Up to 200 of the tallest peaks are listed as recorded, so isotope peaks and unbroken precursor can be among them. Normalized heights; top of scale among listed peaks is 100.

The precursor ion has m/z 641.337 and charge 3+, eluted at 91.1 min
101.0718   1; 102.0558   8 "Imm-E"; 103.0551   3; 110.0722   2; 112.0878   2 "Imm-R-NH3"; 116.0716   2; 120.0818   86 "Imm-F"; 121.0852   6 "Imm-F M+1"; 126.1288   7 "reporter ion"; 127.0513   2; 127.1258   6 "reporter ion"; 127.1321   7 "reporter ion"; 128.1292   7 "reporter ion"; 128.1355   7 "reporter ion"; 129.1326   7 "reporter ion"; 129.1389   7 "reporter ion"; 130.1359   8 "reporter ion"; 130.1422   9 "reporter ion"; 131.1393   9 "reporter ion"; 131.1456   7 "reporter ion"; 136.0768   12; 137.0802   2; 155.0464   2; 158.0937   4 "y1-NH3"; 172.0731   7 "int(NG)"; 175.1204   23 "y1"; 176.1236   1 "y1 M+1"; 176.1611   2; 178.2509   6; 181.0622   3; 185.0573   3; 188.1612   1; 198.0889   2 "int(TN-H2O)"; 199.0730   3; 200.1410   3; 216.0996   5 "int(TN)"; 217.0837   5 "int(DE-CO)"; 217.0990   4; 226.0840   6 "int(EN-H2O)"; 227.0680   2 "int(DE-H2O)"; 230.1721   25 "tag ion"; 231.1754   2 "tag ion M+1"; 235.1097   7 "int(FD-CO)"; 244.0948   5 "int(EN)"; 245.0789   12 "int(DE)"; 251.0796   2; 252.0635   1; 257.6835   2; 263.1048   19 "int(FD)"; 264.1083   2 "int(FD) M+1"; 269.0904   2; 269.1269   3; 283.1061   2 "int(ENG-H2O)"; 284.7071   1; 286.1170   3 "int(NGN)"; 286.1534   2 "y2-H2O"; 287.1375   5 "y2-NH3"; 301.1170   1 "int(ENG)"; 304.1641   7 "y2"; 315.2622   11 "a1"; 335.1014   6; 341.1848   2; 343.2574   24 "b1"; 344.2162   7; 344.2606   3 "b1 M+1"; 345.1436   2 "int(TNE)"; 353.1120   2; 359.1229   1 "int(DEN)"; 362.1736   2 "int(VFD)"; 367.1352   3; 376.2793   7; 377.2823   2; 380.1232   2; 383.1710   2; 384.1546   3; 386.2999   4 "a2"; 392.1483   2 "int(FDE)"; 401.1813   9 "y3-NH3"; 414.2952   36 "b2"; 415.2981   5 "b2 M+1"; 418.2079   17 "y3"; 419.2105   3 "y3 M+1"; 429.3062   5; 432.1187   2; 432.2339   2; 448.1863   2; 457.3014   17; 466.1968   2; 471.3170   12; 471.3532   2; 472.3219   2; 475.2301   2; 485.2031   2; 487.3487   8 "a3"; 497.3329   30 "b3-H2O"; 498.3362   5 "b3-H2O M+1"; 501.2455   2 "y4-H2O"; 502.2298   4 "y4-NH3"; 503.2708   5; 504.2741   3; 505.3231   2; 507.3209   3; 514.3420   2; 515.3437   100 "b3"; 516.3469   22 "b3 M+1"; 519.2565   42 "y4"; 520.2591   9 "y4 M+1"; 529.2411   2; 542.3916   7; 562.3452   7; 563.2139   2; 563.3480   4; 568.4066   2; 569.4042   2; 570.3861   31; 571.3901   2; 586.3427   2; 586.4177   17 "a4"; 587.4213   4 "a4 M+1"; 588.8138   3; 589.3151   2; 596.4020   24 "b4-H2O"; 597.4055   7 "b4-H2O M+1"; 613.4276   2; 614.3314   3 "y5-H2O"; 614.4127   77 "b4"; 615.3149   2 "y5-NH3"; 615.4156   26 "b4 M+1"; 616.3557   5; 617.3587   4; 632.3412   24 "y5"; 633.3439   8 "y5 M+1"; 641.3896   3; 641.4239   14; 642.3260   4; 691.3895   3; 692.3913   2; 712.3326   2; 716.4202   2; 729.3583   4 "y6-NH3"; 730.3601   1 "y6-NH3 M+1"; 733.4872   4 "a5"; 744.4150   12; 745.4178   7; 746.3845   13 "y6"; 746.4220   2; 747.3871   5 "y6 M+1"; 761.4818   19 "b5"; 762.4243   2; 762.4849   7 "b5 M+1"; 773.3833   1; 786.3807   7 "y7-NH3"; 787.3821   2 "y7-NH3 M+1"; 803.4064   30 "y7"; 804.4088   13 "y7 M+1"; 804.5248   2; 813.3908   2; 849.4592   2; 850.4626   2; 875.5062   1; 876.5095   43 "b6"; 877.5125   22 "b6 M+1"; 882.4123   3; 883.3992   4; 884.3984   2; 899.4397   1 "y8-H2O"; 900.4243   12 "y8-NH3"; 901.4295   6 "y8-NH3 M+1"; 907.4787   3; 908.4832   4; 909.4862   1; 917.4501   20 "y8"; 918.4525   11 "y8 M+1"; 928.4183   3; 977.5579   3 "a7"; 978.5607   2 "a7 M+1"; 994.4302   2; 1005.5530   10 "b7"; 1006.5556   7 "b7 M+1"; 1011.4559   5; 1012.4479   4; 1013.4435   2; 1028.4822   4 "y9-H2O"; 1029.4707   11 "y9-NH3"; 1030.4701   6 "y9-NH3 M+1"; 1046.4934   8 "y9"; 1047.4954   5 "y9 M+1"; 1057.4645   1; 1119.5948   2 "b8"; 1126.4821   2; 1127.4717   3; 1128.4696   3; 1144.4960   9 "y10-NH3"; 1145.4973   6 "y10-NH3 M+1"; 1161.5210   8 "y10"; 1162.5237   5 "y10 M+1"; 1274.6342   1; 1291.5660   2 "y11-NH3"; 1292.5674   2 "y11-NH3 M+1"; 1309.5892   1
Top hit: [+229.1629]-IATVFDENGNLTNER (0.99)
Modified residues: a TMT 6/10/11-plex tag on the N-terminus
Share of listed intensity explained: 77%
Measured neutral mass: 1920.989 Da
Termini: one end was not made by the enzyme
Order taken from the database: none

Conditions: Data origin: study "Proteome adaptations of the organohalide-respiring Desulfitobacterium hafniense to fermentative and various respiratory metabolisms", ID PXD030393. The biological source of the sample is Desulfitobacterium hafniense DCB-2. The sample: strain: DCB-2; material: cells; extract: OFF-Gel peptide fraction; fraction: 01. Protease: trypsin. Peptides were fragmented with HCD and the spectra were recorded on Orbitrap Fusion Lumos.